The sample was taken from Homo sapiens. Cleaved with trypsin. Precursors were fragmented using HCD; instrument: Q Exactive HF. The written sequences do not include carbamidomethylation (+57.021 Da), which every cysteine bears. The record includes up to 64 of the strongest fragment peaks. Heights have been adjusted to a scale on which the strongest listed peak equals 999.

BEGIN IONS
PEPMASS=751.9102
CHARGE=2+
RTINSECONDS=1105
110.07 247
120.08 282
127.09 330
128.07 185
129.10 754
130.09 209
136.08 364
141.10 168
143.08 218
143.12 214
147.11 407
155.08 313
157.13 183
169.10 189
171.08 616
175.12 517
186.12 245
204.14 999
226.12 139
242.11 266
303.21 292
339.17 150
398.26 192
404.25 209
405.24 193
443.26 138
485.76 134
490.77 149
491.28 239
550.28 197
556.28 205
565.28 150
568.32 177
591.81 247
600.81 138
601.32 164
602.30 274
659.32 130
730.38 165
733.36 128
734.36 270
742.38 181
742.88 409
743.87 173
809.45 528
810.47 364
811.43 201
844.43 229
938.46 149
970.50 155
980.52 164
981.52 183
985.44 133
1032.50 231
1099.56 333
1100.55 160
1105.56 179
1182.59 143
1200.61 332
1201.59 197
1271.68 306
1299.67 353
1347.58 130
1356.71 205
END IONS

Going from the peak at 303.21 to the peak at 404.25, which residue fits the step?
The step is 101.04; threonine (T) has residue mass 101.05 and matches it.

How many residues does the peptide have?
Peptide length = 14 residues.

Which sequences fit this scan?
ALGRPTTLCETVGK - 99%

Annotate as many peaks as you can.
y1-H2O (129.10), y1-NH3 (130.09), y1 (147.11), a2 (157.13), y2-H2O (186.12), y2 (204.14), y3 (303.21), y4 (404.25), b9++ (485.76), b10++ (550.28), b11-H2O++ (591.81), b11++ (600.81), b8 (810.47), b9 (970.50), b10 (1099.56), y10 (1105.56), b11-H2O (1182.59), b11 (1200.61), a12 (1271.68), b12 (1299.67), b13 (1356.71)

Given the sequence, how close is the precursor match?
From the calculated m/z, 751.9034, an error of +9.0 ppm follows.

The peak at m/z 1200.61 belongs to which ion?
Peak at m/z 1200.61, assigned b11: the first 11 residues (ALGRPTTLCET), charge 1+.

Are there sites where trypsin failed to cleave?
None present.